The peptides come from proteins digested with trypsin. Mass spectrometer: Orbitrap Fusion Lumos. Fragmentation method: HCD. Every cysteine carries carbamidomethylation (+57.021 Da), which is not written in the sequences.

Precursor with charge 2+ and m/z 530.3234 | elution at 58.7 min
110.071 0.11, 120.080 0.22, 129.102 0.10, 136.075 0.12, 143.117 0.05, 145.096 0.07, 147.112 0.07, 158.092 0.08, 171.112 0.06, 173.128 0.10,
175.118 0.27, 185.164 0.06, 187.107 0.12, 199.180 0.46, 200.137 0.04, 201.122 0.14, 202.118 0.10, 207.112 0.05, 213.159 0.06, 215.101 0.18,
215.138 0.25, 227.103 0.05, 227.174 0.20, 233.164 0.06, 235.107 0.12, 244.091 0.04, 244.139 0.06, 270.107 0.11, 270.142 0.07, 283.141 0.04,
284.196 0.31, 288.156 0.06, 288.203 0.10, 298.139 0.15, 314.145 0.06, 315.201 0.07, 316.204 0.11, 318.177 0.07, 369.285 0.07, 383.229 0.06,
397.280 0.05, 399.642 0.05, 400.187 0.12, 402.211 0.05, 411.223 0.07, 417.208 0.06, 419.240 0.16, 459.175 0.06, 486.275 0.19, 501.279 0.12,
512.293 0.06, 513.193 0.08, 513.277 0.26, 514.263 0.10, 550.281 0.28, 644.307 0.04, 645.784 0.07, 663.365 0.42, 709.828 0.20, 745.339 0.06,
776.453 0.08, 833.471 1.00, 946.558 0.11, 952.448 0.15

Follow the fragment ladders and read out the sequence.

Precursor at m/z 530.3234 and 2+, hence neutral mass 1058.632 Da.

Reading the y ions from the C-terminus, with water plus a proton (19.018) as the start:
y1 175.118: +156.100 = R
y3 419.240: +244.122 = a mass that would fit F + P, or L/I + M
y4 550.281: +131.041 = M
y5 663.365: +113.084 = L/I
y6 776.453: +113.088 = L/I
y7 833.471: +57.018 = G
y8 946.558: +113.087 = L/I
From the last y ion up to MH+: 113.08 = L/I

b ladder from the N-terminus, baseline proton = 1.007:
b2 227.174: +226.167 = a gap consistent with L/I + L/I
b3 284.196: +57.022 = G
b4 397.280: +113.084 = L/I

The steps fix LLGLLM<gap 244.122>R, where a mass stands for residues that they leave open. Leu and Ile weigh the same, so both are written L.

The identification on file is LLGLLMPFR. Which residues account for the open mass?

PF weighs 244.121, for the gap of 244.122.
The whole peptide comes to 1058.631 Da, against 1058.632 measured.

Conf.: confident
Interpreted peaks: y1 +R = 175.118, y3 +PF = 419.240, y4 +M = 550.281, y5 +L = 663.365, y6 +L = 776.453, y7 +G = 833.471, y8 +L = 946.558, b2 +LL = 227.174, b3 +G = 284.196, b4 +L = 397.280, y1-NH3 = 158.092, y3-NH3 = 402.211, a2 = 199.180, a4 = 369.285, int. LG-CO = 143.117, int. LG = 171.112, imm. F = 120.080